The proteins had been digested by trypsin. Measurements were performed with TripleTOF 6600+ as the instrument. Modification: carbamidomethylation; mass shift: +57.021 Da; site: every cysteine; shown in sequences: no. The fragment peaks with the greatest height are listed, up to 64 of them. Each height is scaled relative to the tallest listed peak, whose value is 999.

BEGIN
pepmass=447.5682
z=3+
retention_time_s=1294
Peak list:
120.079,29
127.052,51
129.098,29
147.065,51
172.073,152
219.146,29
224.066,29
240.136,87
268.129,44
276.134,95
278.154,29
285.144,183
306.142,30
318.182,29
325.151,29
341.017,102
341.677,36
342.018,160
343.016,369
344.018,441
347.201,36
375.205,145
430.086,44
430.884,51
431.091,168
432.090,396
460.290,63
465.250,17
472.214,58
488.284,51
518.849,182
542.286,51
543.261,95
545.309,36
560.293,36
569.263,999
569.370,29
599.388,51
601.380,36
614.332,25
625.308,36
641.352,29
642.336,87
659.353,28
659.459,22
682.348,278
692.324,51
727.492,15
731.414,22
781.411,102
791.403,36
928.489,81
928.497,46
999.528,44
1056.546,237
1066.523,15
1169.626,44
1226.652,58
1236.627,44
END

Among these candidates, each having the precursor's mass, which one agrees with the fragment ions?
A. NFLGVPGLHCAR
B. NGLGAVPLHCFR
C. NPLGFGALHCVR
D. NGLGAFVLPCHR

D, that is, NGLGAFVLPCHR. How many b and y ions does each candidate match? 2 for A, 6 for B, 1 for C and 13 for D.

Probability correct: 99%
Fragment ions: immonium F (120.079), b2 (172.073), b3-NH3 (268.129), internal GAF (276.134), internal AFV (318.182), b4-NH3 (325.151), y5^2 (341.677), internal GAFV (375.205), y3 (472.214), b6-NH3 (543.261), b6 (560.293), y4 (569.263), b7-H2O (641.352), b7-NH3 (642.336), b7 (659.353), y5 (682.348), y6 (781.411), y7 (928.489), y8 (999.528), y9 (1056.546), y10 (1169.626), y11 (1226.652)